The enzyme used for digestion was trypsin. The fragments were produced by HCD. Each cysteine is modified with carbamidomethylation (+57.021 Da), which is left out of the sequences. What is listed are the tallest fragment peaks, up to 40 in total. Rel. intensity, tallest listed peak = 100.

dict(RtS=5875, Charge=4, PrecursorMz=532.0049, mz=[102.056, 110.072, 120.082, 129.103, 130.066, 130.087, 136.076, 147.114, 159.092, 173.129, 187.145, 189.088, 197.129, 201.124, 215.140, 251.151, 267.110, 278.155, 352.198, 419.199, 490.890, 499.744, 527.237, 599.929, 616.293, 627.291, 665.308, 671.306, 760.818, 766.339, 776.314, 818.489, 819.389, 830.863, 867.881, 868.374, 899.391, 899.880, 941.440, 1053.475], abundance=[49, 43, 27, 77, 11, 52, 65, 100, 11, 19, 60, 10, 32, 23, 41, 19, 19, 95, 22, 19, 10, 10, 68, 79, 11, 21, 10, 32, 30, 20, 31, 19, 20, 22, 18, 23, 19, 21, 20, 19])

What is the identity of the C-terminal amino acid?
Residue: lysine (K).

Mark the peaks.
147.11 = y1 +K, 278.16 = y2 +M, 419.20 = y7++, 1053.48 = y9 +TD, 527.24 = y9++, 627.29 = y11++ +SI, 766.34 = y13++ +YD, 830.86 = y14++ +E, 899.39 = y15++ +H, 599.93 = y15+++, 671.31 = y17+++ +TI, 215.14 = b2 +IT, 129.10 = y1-H2O, 130.09 = y1-NH3, 819.39 = y7-H2O, 197.13 = b2-H2O, 941.44 = b8-H2O, 187.15 = a2, 173.13 = internal SI-CO, 201.12 = internal SI, 251.15 = internal IH, 267.11 = internal HE, 352.20 = internal TIH, 102.06 = imm E, 110.07 = imm H, 136.08 = imm Y

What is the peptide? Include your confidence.
ITIHEYDSITDSSRNDMK, confident

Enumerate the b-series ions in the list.
b2.

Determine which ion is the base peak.
Ion y1 is the peak at m/z 147.114: the last residue (K), charge 1+.

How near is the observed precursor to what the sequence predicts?
Calculated m/z: 532.0021; error: +5.2 ppm.